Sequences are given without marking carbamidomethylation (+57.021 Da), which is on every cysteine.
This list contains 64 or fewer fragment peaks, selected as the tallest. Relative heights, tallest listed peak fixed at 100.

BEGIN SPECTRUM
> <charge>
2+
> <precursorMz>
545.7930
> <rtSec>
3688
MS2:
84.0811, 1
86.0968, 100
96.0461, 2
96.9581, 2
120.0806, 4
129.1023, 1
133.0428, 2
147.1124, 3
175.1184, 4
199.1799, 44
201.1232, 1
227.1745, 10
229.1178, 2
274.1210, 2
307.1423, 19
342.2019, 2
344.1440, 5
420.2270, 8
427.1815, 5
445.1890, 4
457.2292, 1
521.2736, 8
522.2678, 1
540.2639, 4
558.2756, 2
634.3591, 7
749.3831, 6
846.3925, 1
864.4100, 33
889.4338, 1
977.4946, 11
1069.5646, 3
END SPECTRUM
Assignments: {"y1 +K": 147.1124, "y2 +C": 307.1423, "y3 +L": 420.2270, "y4 +T": 521.2736, "y5 +L": 634.3591, "y6 +D": 749.3831, "y7 +D": 864.4100, "y8 +L": 977.4946, "b2 +IL": 227.1745, "b3 +D": 342.2019, "b4 +D": 457.2292, "y1-H2O": 129.1023, "y7-H2O": 846.3925, "a2": 199.1799, "int LD-CO": 201.1232, "int LD": 229.1178, "int LC": 274.1210, "int LDD": 344.1440, "int DDLT": 445.1890, "Imm-K-NH3": 84.0811, "Imm-L/I": 86.0968, "Imm-C(cam)": 133.0428}
Match: ILDDLTLCK 99%
Modified residues: only the fixed ones
Calculated mass: 1089.5740 Da
Precursor error: -2.3 ppm
Backbone bonds with an ion: 8 of 8
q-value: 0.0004
Measured neutral mass: 1089.571 Da
Stretches of unproven order: none

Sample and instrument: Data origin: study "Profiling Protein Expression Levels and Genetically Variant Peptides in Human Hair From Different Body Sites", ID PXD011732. Organism(s): Homo sapiens. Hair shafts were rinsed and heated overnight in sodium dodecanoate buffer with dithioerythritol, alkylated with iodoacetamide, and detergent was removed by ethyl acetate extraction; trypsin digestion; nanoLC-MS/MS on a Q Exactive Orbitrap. Cleavage enzyme: trypsin. The measurements used Q Exactive as the mass spectrometer and HCD for fragmentation.